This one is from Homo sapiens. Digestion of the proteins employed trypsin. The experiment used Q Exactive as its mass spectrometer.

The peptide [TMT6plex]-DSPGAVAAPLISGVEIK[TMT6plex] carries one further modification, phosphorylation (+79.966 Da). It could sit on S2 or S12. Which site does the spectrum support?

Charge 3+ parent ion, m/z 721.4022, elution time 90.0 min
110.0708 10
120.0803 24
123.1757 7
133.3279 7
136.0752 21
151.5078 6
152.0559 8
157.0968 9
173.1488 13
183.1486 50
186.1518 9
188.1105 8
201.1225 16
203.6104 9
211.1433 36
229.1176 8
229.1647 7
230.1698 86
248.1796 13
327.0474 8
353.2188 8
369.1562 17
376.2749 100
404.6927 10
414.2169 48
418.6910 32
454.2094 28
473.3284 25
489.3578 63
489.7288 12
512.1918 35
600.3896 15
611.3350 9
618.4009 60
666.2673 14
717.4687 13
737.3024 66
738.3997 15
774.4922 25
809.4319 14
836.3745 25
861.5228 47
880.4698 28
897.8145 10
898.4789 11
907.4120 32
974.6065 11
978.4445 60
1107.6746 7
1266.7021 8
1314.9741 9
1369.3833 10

The site turns out to be S2: [TMT6plex]-DS[Phospho]PGAVAAPLISGVEIK[TMT6plex]. When tested against b5 at 737.3024, y6 at 861.5228 and b8 at 978.4445, the placement at S2 holds and the placement at S12 does not.

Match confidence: 0.99
Fragment annotation: [(157.10, "internal GV"), (183.15, "internal PL-CO"), (201.12, "internal IS"), (211.14, "internal PL"), (229.12, "internal VE"), (230.17, "tag ion"), (353.22, "internal AAPL"), (376.27, "y1"), (414.22, "b2-H3PO4"), (489.36, "y2"), (512.19, "b2"), (600.39, "y3-H2O"), (618.40, "y3"), (666.27, "b4"), (717.47, "y4"), (737.30, "b5"), (738.40, "b6-H3PO4"), (774.49, "y5"), (809.43, "b7-H3PO4"), (836.37, "b6"), (861.52, "y6"), (880.47, "b8-H3PO4"), (907.41, "b7"), (974.61, "y7"), (978.44, "b8")]